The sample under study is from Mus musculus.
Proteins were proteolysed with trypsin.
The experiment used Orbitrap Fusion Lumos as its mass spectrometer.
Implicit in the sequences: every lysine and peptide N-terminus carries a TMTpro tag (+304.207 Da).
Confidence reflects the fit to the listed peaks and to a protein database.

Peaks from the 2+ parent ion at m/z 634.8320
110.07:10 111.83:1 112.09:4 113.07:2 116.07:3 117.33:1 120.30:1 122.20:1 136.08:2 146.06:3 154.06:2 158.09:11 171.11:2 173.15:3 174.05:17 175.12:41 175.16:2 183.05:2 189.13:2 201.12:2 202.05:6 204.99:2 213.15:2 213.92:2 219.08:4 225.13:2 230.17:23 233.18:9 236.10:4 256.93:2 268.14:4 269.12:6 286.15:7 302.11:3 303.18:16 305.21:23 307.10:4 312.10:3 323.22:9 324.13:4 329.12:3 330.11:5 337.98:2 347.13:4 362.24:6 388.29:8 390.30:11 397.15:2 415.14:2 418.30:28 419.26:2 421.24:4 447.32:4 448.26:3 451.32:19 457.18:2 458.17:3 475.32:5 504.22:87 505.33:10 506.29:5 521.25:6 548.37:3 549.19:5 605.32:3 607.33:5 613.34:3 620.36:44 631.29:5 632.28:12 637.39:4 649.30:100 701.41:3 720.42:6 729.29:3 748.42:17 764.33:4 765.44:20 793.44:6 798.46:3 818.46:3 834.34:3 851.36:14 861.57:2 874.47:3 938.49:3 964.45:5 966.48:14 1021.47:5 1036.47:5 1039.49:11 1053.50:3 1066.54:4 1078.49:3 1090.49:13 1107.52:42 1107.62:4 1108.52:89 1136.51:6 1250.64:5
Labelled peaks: [(112.09, "imm R-NH3"), (158.09, "y1-NH3"), (175.12, "y1"), (286.15, "y2-NH3"), (303.18, "y2"), (305.21, "cleaved tag"), (347.13, "int QW(+31.99)"), (390.30, "a1"), (418.30, "b1"), (504.22, "y3-NH3"), (505.33, "b2"), (521.25, "y3"), (549.19, "int SDQW(+31.99)"), (620.36, "b3"), (631.29, "y4-H2O"), (632.28, "y4-NH3"), (649.30, "y4"), (720.42, "a4"), (748.42, "b4"), (764.33, "y5"), (834.34, "y6-NH3"), (851.36, "y6"), (938.49, "a5"), (966.48, "b5")]
Candidate sequences:
  LSDQW(+31.99)QR [strong]
PTMs: dioxidation on W5; Error: +1.0 ppm; Explained intensity: 50%; Cleavages seen: 6 of 6; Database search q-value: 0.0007; Protein match: Nesprin-2 (Syne2, Q6ZWQ0); Position in protein: 5664-5670; Species: Mus musculus; Order not shown by the fragments: none